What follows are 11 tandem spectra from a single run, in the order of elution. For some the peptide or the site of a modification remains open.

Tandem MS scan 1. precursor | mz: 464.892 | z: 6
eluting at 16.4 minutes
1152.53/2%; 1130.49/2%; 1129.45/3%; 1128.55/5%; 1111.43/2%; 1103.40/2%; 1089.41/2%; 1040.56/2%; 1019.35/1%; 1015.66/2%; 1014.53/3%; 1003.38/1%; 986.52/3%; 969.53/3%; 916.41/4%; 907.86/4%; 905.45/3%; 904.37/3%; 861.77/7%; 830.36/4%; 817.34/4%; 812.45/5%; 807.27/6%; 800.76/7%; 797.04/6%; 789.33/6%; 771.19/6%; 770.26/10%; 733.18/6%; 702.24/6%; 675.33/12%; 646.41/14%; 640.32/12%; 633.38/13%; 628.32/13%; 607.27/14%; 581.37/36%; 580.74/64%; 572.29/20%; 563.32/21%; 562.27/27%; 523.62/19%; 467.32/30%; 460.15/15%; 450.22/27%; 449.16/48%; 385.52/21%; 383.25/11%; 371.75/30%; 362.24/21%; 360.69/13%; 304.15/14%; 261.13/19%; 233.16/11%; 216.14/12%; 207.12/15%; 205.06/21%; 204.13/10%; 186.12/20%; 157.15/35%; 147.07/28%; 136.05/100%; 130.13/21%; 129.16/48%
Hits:
  YSAHSSHVTNVSFTHNDSHLISTGGK via the M+1 peak | 95%
Chemical formula: C119H179N37O41; Protein: Echinoderm microtubule-associated protein-like 4 (Eml4, Q3UMY5); Residues: 841-866; Order not fixed by the main ion series: Y1-H7, V8-V11, S12-H15, D17-S18
Assigned peaks:
129.16: y_1-H2O
136.05: imm. Y
147.07: y_1
186.12: y_2-H2O
204.13: y_2
261.13: y_3
304.15: b_3-H2O
362.24: y_4
385.52: b_7^2
449.16: y_5
562.27: y_6
675.33: y_7
770.26: b_7
771.19: b_7 13C
800.76: y_15^2
812.45: y_8
986.52: b_18^2
1014.53: y_10
1015.66: y_10 13C
1128.55: y_11
1129.45: y_11 13C

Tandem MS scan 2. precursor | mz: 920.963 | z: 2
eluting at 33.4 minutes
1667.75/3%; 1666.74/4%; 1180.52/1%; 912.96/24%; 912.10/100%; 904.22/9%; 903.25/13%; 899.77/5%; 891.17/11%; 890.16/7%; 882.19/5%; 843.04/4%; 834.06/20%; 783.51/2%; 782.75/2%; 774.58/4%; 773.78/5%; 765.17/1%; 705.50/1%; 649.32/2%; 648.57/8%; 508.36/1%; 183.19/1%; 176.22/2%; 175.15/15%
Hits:
  FEPIRPYEFTGRGDR via the M+1 peak | 60%
Assigned peaks:
175.15: y_1
782.75: y_13^2
903.25: b_7
904.22: b_7 13C
1180.52: y_10-NH3

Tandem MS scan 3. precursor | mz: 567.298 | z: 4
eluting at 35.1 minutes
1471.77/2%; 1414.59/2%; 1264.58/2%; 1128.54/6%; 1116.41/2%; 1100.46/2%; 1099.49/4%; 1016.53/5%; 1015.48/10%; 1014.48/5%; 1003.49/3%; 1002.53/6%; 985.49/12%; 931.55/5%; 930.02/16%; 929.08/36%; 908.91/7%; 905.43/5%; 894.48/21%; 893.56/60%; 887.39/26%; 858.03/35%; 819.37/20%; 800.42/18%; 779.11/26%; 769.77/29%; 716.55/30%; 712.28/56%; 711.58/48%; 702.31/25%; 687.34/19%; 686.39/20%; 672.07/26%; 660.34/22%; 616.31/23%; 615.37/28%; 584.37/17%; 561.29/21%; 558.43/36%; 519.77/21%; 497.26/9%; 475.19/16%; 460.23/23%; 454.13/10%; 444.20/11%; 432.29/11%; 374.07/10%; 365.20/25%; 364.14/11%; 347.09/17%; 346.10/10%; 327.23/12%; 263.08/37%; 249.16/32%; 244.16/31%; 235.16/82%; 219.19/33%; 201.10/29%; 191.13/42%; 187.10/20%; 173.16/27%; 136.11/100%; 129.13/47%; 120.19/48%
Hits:
  VYFAADEQTLLKNGN(+0.98)QTKPK | 40%
  VYFAADEQTLLKN(+0.98)GNQTKPK | 35%
  VYFAADEQTLLKNGNQ(+0.98)TKPK | 20%
The doubt is over which residue is modified.
Assigned peaks for the first candidate:
120.19: imm. F
129.13: y_1-H2O
136.11: imm. Y
235.16: a_2
244.16: y_2
263.08: b_2
444.20: y_8^2
584.37: y_5-NH3
672.07: y_12^2
716.55: y_6
800.42: y_14^2
858.03: y_15^2
887.39: y_8
893.56: y_16^2
929.08: y_17^2
1002.53: y_18^2
1015.48: y_9
1016.53: y_9 13C
1128.54: y_10

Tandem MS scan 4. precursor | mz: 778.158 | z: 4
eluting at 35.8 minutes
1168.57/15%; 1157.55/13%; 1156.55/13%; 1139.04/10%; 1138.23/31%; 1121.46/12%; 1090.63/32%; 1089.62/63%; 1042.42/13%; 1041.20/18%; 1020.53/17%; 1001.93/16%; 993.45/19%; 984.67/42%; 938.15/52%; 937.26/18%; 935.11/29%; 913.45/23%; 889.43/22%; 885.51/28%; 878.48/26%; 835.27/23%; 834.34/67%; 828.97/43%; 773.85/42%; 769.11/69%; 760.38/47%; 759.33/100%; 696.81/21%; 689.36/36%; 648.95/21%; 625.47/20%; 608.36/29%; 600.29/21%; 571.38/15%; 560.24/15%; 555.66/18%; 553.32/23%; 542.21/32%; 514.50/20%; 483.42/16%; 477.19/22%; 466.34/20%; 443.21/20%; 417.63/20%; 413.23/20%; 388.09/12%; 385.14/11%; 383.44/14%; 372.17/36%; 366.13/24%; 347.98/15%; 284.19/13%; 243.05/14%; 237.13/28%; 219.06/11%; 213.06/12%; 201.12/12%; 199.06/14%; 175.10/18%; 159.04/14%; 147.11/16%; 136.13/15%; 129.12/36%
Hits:
  YAHAGGYNPPIVVIHGNQVKDLPDSYKR via the M+1 peak | 99%
Chemical formula: C141H214N40O40; Order not fixed by the main ion series: Y1-H3, G5-N8, H15-V19, P23-D24, Y26-K27
Assigned peaks:
136.13: imm. Y
175.10: y_1
372.17: b_3
383.44: y_6^2
417.63: b_8^2
443.21: b_4
466.34: y_3
553.32: y_4
571.38: b_11^2
759.33: y_20^3
828.97: y_14^2
834.34: b_8
835.27: b_8 13C
878.48: y_7
885.51: y_15^2
913.45: b_9-H2O or y_25^3
935.11: y_16^2
984.67: y_17^2
993.45: y_8
1041.20: y_18^2
1089.62: y_19^2
1121.46: y_9
1138.23: y_20^2

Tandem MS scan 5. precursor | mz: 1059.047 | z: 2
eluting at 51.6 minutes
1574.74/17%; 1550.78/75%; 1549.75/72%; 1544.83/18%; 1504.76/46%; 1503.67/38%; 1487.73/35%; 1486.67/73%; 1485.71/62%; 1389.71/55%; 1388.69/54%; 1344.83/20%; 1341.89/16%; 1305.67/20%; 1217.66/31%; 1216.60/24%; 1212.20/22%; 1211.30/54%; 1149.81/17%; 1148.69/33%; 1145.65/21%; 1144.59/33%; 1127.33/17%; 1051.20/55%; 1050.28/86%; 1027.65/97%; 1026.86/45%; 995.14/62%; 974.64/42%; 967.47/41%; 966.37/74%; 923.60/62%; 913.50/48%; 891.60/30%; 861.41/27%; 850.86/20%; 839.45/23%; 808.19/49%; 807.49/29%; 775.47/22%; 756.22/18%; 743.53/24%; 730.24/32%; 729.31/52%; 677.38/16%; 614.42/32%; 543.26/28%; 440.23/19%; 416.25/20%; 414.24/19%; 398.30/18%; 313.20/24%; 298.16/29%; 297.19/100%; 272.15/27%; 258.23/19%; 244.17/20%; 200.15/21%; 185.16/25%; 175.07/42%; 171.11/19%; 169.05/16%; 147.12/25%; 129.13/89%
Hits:
  KALTEAN(+0.98)GDIELAIENMRK | 98%
Chemical formula: C89H153N25O32S; Order not fixed by the main ion series: G8-D9, I10-E11, A13-I14, E15-R18
Assigned peaks:
129.13: y_1-H2O
147.12: y_1
200.15: b_2
313.20: b_3
414.24: b_4
416.25: y_3-H2O
543.26: b_5
614.42: b_6
677.38: y_5
729.31: b_7
743.53: y_13-H2O^2
861.41: y_7
974.64: y_8
995.14: y_18^2
1050.28: prec-H2O^2
1216.60: y_10
1388.69: y_12
1389.71: y_12 13C
1503.67: y_13
1574.74: y_14

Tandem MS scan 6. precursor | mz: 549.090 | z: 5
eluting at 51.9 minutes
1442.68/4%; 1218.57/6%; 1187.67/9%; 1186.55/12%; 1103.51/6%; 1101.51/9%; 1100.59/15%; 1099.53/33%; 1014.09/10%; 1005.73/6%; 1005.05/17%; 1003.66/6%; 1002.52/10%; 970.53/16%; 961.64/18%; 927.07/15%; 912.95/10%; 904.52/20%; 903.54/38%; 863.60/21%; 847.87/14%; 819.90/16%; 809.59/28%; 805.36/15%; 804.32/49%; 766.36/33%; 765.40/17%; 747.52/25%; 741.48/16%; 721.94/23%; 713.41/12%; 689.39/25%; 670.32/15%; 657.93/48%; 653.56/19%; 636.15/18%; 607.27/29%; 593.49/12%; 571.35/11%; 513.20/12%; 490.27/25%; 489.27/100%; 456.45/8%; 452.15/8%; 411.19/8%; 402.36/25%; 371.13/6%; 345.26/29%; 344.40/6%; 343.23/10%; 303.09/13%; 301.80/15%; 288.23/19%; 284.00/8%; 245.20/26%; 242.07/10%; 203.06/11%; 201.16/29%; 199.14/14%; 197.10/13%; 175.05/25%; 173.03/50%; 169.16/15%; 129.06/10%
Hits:
  ISN(+0.98)GEGVERVFQTHSPVVDSISVKR | 85%
Chemical formula: C118H193N35O40; Order not fixed by the main ion series: I1-S2, G4-E5, G6-H14
Assigned peaks:
173.03: a_2
175.05: y_1
201.16: b_2
245.20: y_4^2
288.23: a_3
301.80: y_5^2
303.09: y_2
345.26: y_6^2 or a_4
402.36: y_3
452.15: y_8^2
489.27: y_4
490.27: y_4 13C
653.56: y_12-H2O^2
689.39: y_6
747.52: y_20^3
804.32: y_7
805.36: y_7 13C
809.59: y_22^3
847.87: y_23^3
903.54: y_8
904.52: y_8 13C
1002.52: y_9
1003.66: y_9 13C
1099.53: y_10
1100.59: y_10 13C
1186.55: y_11
1187.67: y_11 13C

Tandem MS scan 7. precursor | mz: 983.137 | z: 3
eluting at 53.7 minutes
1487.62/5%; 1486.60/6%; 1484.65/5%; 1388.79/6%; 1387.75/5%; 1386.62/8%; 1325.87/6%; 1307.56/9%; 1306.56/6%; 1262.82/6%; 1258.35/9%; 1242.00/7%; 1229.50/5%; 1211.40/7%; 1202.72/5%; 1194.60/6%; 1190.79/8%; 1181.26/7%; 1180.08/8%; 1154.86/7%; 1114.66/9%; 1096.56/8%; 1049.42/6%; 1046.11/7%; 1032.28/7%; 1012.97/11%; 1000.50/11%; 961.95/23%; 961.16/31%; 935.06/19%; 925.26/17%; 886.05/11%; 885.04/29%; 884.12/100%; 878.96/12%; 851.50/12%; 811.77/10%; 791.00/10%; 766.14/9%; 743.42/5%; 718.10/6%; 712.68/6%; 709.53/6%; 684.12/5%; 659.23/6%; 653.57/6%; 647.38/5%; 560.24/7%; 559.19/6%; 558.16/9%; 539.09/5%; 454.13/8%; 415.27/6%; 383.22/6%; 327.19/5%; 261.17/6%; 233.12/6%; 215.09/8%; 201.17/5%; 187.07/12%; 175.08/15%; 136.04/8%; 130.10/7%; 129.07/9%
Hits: no peptide assigned

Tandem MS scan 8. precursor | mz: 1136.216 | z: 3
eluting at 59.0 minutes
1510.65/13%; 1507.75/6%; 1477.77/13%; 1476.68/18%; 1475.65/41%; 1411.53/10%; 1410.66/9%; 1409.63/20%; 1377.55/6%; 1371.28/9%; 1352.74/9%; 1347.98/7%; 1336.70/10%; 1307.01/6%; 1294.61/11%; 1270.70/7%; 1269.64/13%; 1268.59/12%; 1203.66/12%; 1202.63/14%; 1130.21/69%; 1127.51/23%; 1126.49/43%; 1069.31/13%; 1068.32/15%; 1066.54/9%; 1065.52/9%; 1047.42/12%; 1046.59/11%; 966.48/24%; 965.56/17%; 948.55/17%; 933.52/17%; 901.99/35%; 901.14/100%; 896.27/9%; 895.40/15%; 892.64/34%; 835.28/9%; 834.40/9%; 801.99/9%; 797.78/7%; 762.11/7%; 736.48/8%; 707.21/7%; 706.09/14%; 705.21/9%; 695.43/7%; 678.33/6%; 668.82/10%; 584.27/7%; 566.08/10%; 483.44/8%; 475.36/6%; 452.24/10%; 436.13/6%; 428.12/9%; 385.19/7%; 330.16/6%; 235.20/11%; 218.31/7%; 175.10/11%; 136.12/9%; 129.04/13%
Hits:
  YVLTGRYDSAPATDGSGTALGWTVAW(+15.99)KNNYR | 40%
Assigned peaks:
136.12: imm. Y
175.10: y_1
235.20: a_2
452.24: y_3
566.08: y_4
584.27: y_9^2
705.21: y_19^3
706.09: y_11^2
797.78: y_13^2
933.52: b_19-H2O^2
1066.54: y_8
1126.49: b_10
1127.51: b_10 13C
1130.21: prec-H2O^3
1268.59: y_24-H2O^2
1294.61: b_12
1336.70: y_10-NH3
1377.55: b_13-H2O
1510.65: b_14

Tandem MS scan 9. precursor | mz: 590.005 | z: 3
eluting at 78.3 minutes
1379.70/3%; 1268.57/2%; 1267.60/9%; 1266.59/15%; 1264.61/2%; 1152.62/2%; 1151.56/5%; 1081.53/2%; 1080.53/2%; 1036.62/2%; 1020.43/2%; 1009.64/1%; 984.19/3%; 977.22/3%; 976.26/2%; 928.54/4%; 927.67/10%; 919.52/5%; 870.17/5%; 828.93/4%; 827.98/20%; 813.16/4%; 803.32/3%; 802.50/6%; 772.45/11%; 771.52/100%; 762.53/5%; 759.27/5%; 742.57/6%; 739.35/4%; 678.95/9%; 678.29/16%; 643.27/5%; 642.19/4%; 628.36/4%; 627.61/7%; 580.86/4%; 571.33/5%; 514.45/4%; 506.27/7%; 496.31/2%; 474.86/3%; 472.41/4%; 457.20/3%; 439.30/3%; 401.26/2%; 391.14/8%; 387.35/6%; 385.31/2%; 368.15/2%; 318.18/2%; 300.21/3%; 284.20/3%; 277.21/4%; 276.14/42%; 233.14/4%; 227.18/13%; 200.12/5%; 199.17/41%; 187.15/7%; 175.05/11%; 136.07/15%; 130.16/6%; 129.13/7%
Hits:
  LLGETLLRLPGVN(+0.98)DTR | 98%
Chemical formula: C77H134N22O25; Order not fixed by the main ion series: T5-L6, L7-L9, P10-N13
Assigned peaks:
175.05: y_1
199.17: a_2
227.18: b_2
276.14: y_2
284.20: b_3
391.14: y_3
496.31: b_5-H2O
571.33: y_10^2
678.29: y_12^2
759.27: y_7
762.53: y_14-H2O^2
771.52: y_14^2
827.98: y_15^2
1009.64: b_9

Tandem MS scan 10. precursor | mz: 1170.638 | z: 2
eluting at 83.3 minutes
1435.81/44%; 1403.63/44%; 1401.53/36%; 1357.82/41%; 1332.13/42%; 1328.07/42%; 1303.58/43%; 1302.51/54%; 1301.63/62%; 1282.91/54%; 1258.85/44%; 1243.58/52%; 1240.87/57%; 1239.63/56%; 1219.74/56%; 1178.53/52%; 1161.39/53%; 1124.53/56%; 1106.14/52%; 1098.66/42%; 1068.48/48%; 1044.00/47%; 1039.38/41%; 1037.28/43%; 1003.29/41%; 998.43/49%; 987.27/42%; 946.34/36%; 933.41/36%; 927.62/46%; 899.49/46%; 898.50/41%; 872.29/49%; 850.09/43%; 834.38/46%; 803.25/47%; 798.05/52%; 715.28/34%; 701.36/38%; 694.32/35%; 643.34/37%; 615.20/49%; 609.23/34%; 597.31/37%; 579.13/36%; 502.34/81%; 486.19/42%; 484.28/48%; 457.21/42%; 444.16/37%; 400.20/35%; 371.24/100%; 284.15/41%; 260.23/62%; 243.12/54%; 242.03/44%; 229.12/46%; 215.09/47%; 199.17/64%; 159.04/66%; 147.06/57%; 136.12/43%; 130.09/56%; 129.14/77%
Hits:
  ALWLLAGSASRLPEAGEDLELK via the M+1 peak | 80%
Assigned peaks:
129.14: y_1-H2O
147.06: y_1
159.04: imm. W
260.23: y_2
371.24: b_3
484.28: b_4
502.34: y_4
597.31: b_5
1161.39: prec-H2O^2

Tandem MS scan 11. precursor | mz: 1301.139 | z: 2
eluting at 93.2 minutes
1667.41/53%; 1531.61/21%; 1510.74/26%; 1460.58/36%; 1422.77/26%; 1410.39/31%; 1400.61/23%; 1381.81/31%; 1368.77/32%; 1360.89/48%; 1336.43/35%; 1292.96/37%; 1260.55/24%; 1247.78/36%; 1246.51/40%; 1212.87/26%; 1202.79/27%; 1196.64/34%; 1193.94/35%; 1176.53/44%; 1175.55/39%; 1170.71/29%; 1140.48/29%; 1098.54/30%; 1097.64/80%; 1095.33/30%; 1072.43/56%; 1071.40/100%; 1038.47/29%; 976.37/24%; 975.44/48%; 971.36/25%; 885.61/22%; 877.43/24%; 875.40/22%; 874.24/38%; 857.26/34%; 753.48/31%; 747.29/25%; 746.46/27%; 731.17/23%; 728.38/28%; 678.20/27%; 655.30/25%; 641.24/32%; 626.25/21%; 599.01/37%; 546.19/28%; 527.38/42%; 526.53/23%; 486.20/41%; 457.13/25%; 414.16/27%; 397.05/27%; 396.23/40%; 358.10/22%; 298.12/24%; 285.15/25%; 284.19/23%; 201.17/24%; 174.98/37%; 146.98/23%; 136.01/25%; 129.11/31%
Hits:
  EGVQIQNENQTLASITFQNYFR via the M+1 peak | 70%
  EGVQIQN(+0.98)ENQTLASITFQNYFR | 5%
Assigned peaks for the first candidate:
136.01: imm. Y
174.98: y_1
414.16: b_4
527.38: b_5
599.01: y_4
655.30: b_6
731.17: y_12^2
874.24: y_6
875.40: y_6 13C
975.44: y_7
976.37: y_7 13C
1140.48: b_10
1175.55: y_9
1246.51: y_10
1460.58: y_12

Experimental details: Digestion of the proteins employed trypsin. Fragmentation by HCD; spectra measured on Orbitrap Fusion. Fragments were measured at unit resolution, so match them within 0.5 m/z.